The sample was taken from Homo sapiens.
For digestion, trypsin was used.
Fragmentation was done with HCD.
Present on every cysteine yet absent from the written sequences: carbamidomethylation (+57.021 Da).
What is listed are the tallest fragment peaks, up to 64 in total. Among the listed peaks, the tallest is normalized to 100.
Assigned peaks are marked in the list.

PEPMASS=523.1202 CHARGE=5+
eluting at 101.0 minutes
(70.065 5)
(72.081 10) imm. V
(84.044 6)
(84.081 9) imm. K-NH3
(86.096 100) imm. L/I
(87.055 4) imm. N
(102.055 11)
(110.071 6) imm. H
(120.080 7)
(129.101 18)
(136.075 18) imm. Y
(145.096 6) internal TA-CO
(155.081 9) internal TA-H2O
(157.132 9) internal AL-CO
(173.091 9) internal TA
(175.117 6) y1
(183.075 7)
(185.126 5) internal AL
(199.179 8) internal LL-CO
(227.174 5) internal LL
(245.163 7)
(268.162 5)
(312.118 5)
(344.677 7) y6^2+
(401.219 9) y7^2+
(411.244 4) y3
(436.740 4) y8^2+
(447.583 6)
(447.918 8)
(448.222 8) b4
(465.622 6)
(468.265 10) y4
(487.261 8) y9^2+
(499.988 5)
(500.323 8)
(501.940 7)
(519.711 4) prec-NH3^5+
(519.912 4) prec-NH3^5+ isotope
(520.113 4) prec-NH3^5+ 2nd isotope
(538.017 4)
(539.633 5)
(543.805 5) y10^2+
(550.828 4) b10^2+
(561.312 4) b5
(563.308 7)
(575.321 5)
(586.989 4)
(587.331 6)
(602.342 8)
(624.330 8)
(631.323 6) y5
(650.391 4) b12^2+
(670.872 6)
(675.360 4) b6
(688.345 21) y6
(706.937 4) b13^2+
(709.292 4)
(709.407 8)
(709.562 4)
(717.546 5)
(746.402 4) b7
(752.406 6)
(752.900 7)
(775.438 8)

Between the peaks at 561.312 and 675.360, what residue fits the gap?
With a residue mass of 114.043, asparagine (N) matches the gap of 114.048.

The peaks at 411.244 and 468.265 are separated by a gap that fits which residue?
Gap: 57.021 | Match: glycine (G) | Residue mass: 57.021

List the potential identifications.
RGAYLNALKIAKLLLTAIGYGHVR
Estimated probability: 0.99

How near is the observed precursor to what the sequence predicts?
Computed m/z 523.1170, giving +6.1 ppm error.

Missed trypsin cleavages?
3: after R1, K9 and K12.

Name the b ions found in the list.
b4, b5, b6, b7, b10, b12 and b13.

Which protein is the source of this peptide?
Ubiquitin carboxyl-terminal hydrolase 9X (USP9X, Q93008), residues 1145 to 1168; number of other genes with the same peptide: 1.